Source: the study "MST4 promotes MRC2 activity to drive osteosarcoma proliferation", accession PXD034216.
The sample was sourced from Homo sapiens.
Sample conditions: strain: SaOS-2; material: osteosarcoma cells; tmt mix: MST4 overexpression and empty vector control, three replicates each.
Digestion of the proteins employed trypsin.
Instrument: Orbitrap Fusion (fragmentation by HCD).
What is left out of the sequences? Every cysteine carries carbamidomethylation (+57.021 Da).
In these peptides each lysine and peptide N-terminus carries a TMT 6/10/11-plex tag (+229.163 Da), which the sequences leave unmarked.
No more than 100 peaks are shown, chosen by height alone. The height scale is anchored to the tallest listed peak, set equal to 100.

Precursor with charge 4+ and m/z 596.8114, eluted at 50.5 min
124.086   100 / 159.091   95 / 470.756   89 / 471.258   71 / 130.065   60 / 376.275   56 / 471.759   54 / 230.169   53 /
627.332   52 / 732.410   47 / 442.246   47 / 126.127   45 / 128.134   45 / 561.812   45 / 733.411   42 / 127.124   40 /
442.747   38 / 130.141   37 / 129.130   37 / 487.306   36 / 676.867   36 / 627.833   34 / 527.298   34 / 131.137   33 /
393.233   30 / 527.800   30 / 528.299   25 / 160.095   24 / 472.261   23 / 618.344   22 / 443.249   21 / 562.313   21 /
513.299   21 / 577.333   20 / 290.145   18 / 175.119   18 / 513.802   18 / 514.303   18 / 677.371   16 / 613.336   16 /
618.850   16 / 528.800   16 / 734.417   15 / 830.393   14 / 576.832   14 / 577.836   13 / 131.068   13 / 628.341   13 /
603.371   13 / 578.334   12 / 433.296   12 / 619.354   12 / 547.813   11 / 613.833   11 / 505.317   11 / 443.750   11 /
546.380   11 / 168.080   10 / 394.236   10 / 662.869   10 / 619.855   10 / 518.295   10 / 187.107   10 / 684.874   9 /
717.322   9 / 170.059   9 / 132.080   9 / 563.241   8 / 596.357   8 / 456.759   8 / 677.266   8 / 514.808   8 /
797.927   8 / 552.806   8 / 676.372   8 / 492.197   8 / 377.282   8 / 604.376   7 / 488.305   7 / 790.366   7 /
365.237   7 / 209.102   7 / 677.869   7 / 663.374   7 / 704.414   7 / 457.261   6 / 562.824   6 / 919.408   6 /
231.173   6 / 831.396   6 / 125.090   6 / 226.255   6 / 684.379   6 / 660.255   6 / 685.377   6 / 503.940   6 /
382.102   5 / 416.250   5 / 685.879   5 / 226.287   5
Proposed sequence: DKEFGSMVLELNASDDR - 0.99
Chemical formula: C96[13C]8H168N24[15N]2O35S
Monoisotopic mass: 2383.2095 Da
Precursor mass error: +2.9 ppm
Matched intensity: 29%
Bond coverage: 10 of 16
Protein: Replication factor C subunit 5 (RFC5, P40937)
Position in protein: 80-96
Measured neutral mass: 2383.216 Da
Residues whose order the peaks leave open: D1-E3, F4-G5, L11-N12, A13-D15
Matched peaks:
whole tag	230.169
b7++	627.332
reporter	126.127
reporter	128.134
b6++	561.812
reporter	127.124
reporter	130.141
reporter	129.130
b8++	676.867
b7++ isotope	627.833
reporter	131.137
b6++ isotope	562.313
y2	290.145
y1	175.119
b8++ isotope	677.371
b7++ 2nd isotope	628.341
b5++	518.295
y5	563.241
b10++	797.927
b6-H2O++	552.806
y7	790.366
b8++ 2nd isotope	677.869
y8	919.408
whole tag isotope	231.173
y6-NH3	660.255
b3++	416.250